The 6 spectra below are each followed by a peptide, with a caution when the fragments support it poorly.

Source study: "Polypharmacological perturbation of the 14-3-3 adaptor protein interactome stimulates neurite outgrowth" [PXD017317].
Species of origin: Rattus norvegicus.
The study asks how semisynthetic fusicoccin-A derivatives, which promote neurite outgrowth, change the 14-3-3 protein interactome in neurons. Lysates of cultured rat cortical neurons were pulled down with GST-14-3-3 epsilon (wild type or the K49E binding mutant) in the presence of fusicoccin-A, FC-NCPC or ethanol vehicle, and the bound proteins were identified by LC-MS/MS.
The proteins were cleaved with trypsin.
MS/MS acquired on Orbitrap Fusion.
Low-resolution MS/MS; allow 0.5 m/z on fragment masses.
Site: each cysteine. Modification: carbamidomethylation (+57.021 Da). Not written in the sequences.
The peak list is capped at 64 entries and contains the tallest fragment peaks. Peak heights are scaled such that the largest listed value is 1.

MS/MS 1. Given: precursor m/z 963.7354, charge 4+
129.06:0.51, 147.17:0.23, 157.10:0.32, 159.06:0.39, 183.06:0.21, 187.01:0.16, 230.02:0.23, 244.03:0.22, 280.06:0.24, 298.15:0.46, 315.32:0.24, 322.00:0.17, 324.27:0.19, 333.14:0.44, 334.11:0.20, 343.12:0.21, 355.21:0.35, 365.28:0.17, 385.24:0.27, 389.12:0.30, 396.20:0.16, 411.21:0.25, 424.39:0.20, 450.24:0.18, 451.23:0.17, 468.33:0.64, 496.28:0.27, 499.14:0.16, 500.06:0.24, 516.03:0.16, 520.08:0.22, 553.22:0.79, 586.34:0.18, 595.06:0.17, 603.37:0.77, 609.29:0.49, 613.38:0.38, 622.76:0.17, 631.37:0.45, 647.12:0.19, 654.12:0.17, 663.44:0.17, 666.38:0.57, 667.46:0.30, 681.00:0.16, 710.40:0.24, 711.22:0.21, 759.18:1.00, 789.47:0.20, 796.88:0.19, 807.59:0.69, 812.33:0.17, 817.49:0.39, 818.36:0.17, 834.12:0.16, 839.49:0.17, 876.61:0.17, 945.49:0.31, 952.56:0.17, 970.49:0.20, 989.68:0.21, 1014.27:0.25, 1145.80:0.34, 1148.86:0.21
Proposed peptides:
* GVGGEVYTQPPHMLSPQGSLMAPPPQQNLMVSHPLR with an M+1 precursor (prob. 85%)
Explained peaks: 385.24: y3 | 609.29: y5 | 839.49: y7 | 952.56: y8 | 710.40: y12^2+ | 759.18: y13^2+ | 807.59: y14^2+ | 157.10: b2 | 499.14: b6 | 970.49: b10-H2O | 129.06: a2

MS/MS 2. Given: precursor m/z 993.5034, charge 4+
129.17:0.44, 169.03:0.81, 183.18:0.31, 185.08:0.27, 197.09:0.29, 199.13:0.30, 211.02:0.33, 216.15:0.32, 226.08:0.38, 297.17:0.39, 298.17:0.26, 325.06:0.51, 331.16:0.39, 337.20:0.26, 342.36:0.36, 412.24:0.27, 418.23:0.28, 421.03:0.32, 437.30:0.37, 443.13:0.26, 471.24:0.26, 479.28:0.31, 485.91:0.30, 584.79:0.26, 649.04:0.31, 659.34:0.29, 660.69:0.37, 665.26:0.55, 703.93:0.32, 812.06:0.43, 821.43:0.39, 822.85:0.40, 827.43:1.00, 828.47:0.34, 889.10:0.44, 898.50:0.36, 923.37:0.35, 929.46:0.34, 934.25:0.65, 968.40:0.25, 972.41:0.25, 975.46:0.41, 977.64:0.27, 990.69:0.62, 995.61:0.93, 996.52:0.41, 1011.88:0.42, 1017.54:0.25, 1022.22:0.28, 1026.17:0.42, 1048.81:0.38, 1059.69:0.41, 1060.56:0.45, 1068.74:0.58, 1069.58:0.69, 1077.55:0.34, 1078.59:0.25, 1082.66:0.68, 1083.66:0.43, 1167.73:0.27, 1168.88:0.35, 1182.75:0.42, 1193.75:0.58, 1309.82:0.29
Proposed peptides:
* CMEVSHMDSIVQHSPQLSSPILSPVQSPAPAQLSALK with an M+1 precursor (prob. 85%)
Explained peaks: 331.16: y3 | 418.23: y4 | 659.34: y6 | 827.43: y8 | 898.50: y9 | 995.61: y10 | 1082.66: y11 | 1309.82: y13 | 421.03: b3 | 821.43: b14^2+ | 934.25: b16^2+ | 990.69: b17^2+ | 1182.75: b21^2+ | 1048.81: b29^3+ | 129.17: y1-H2O | 977.64: y10-H2O | 972.41: b8-H2O | 1077.55: b19^2+ or b9 | 828.47: y8 M+1 | 996.52: y10 M+1 | 1083.66: y11 M+1

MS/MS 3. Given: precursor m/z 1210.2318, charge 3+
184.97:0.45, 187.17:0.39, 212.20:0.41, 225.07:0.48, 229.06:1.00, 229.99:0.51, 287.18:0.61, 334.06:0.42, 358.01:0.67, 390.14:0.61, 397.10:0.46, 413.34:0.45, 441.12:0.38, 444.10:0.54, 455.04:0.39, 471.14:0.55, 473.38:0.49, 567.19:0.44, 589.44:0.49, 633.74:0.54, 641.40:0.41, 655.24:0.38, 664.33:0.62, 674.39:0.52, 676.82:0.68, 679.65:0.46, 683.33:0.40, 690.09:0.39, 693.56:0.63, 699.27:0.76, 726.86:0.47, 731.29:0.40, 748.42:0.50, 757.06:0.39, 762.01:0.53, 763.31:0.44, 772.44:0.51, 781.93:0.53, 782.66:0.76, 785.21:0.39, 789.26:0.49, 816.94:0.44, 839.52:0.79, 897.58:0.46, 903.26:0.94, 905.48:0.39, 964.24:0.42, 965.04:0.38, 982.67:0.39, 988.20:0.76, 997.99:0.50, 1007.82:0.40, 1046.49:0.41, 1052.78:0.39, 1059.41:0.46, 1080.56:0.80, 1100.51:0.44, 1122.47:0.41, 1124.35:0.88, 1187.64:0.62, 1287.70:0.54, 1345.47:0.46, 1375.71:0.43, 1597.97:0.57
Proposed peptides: unidentified

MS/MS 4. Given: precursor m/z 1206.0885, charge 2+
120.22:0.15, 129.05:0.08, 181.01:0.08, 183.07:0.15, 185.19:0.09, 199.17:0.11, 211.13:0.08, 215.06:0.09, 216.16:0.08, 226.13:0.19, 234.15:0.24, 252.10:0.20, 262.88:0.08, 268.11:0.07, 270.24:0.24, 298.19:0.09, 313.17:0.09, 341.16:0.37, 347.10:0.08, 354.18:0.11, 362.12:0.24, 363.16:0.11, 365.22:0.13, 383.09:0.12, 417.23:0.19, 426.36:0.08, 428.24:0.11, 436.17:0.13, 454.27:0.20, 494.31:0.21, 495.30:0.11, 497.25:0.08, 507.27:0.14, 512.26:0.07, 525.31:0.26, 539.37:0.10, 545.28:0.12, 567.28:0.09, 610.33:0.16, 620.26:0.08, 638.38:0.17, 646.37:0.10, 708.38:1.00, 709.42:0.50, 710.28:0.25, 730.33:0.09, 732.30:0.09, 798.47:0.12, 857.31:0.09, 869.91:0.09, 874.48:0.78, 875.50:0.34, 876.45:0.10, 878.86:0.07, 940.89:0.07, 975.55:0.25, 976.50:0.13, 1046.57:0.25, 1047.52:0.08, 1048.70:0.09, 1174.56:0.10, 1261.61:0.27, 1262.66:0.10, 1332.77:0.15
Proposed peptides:
* LPSPTAAPQQSASQATPMTQGQGR with an M+1 precursor (prob. 75%)
* LPSPTAAPQ(+0.98)QSASQATPMTQGQGR (prob. 10%)
* LPSPTAAPQQ(+0.98)SASQATPMTQGQGR (prob. 5%)
Explained peaks, taking the likeliest candidate: 417.23: y4 | 545.28: y5 | 646.37: y6 | 874.48: y8 | 975.55: y9 | 1046.57: y10 | 1174.56: y11 | 1261.61: y12 | 1332.77: y13 | 211.13: b2 | 298.19: b3 | 567.28: b6 | 638.38: b7 | 620.26: b7-H2O | 270.24: a3 | 539.37: a6 | 610.33: a7 | 875.50: y8 M+1 | 976.50: y9 M+1 | 1047.52: y10 M+1 | 1262.66: y12 M+1

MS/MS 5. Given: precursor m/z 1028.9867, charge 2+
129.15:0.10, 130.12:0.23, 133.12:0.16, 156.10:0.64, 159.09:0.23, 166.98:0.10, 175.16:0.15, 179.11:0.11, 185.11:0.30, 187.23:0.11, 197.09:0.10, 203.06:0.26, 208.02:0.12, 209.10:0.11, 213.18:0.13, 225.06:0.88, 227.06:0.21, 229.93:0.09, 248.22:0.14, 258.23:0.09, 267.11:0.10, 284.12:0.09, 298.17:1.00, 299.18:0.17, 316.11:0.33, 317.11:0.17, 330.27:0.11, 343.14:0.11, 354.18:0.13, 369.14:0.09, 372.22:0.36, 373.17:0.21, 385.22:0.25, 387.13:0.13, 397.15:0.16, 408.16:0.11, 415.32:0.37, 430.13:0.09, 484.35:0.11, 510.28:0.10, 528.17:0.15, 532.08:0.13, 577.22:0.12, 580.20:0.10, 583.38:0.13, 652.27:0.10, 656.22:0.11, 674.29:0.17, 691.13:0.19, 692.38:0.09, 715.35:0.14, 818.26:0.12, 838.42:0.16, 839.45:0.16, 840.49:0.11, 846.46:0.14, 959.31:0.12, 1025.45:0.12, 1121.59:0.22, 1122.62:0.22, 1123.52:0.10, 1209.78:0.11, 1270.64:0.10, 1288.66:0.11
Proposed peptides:
* TTIVICCSPSVFN(+0.98)EAETK (prob. 70%)
* TTIVICCSPSVFNEAETK with an M+1 precursor (prob. 20%)
Explained peaks, taking the likeliest candidate: 248.22: y2 | 577.22: y5 | 839.45: y7 | 1025.45: y9 | 1209.78: y11 | 203.06: b2 | 316.11: b3 | 415.32: b4 | 528.17: b5 | 129.15: y1-H2O | 130.12: y1-NH3 | 674.29: y6-H2O | 185.11: b2-H2O | 298.17: b3-H2O | 397.15: b4-H2O | 510.28: b5-H2O | 175.16: a2 | 387.13: a4 | 840.49: y7 M+1

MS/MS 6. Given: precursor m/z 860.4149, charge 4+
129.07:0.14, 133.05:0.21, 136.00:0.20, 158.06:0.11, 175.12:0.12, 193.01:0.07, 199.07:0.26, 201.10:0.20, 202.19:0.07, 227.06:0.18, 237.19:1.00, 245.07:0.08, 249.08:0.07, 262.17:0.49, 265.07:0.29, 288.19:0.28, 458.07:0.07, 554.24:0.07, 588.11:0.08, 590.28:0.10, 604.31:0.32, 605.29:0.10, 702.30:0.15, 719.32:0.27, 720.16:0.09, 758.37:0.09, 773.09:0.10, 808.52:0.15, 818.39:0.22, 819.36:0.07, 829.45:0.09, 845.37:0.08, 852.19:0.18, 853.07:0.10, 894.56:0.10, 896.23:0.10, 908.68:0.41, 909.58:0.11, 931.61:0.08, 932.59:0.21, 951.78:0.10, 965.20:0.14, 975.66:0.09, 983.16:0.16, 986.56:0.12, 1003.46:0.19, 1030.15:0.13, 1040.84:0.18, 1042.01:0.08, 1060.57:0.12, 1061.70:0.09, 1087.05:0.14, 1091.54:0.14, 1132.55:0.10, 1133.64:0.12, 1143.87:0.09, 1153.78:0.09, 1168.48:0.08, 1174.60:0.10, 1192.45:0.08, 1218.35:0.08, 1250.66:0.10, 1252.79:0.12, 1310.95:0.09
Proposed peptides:
* TYLSAEYNLETSRHEGLDIIENAVDNLDSR with an M+1 precursor (prob. 45%)
* TYLSAEYN(+0.98)LETSRHEGLDIIENAVDNLDSR (prob. 40%)
Explained peaks, taking the likeliest candidate: 175.12: y1 | 262.17: y2 | 604.31: y5 | 719.32: y6 | 818.39: y7 | 1003.46: y9 | 1132.55: y10 | 1192.45: y21^2+ | 265.07: b2 | 983.16: b17^2+ | 1153.78: b20^2+ | 1218.35: b21^2+ | 1310.95: b23^2+ | 158.06: y1-NH3 | 245.07: y2-NH3 | 702.30: y6-NH3 | 237.19: a2 | 136.00: imm. Y | 605.29: y5 M+1 | 720.16: y6 M+1 | 819.36: y7 M+1